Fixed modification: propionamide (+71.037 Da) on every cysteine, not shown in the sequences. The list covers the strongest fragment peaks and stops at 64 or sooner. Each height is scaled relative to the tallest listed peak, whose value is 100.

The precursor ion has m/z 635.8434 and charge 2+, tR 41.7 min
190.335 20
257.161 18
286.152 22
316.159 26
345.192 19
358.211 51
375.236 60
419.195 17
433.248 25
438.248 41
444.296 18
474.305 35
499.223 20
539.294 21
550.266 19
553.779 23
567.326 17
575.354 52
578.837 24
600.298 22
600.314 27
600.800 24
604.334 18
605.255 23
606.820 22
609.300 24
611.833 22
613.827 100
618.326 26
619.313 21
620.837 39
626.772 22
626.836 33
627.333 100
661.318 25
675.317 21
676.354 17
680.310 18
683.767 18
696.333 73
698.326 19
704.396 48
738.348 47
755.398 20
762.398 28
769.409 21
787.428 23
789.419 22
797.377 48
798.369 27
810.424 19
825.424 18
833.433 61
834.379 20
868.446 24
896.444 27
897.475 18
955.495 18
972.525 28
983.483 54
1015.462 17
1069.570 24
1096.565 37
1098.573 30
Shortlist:
  [-18.0106]-EGIREETVSLR 0.70
  something unlisted 0.30
Neutral mass: 1269.672 Da
Assigned peaks: 627.33 p-NH3^2, 696.33 b6, 833.43 y7, 375.24 y3, 983.48 b9, 575.35 y5, 358.21 y3-NH3, 704.40 y6, 797.38 b7, 438.25 b4, 1096.57 b10, 474.31 y4, 626.84 p-H2O^2, 896.44 b8, 550.27 b5-NH3

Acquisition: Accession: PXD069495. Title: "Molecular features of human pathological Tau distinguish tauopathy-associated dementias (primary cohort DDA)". Organism: Homo sapiens. Sample conditions: material: cerebral cortex; clinical group: chronic traumatic encephalopathy; extract: sarkosyl-insoluble fraction. Digest: trypsin. MS used: timsTOF Pro.